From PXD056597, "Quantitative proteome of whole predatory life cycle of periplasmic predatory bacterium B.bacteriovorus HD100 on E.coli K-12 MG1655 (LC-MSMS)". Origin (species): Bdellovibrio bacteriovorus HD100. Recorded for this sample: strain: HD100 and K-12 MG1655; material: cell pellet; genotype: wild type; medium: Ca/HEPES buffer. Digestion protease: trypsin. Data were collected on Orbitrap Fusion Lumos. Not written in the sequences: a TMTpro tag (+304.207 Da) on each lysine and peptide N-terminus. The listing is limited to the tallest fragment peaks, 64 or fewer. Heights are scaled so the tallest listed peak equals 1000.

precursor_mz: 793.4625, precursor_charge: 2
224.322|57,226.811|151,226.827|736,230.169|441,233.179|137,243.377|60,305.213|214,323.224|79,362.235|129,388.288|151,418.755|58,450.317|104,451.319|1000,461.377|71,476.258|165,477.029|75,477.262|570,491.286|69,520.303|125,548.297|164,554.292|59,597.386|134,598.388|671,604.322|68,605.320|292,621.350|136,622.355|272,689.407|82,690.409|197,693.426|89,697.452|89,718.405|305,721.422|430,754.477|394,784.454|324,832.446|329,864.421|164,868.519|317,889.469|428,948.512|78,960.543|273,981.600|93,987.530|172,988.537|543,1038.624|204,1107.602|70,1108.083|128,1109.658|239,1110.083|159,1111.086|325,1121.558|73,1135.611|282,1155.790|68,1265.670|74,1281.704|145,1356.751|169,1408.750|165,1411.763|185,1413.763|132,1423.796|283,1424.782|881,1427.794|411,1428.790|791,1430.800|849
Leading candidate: GDAGLNGVFK - high
Calculated mass: 1584.9121 Da | Precursor error: -1.0 ppm | Matched intensity: 45% | Backbone bonds with an ion: 9 of 9 | Protein match: DNA-directed RNA polymerase subunit beta (rpoB, Q6MJ09) | Position in protein: 61-70 | Observed mass: 1584.910 Da | Residues the ladder does not order: none
Labelled peaks: 305.213 intact tag, 362.235 b1+, 451.319 y1+, 477.262 b2+, 520.303 a3+, 548.297 b3+, 598.388 y2+, 605.320 b4+, 690.409 a5+, 697.452 y3+, 718.405 b5+, 754.477 y4+, 784.454 parent-H2O++, 832.446 b6+, 868.519 y5+, 889.469 b7+, 960.543 a8+, 981.600 y6+, 988.537 b8+, 1038.624 y7+, 1107.602 a9+, 1109.658 y8+, 1135.611 b9+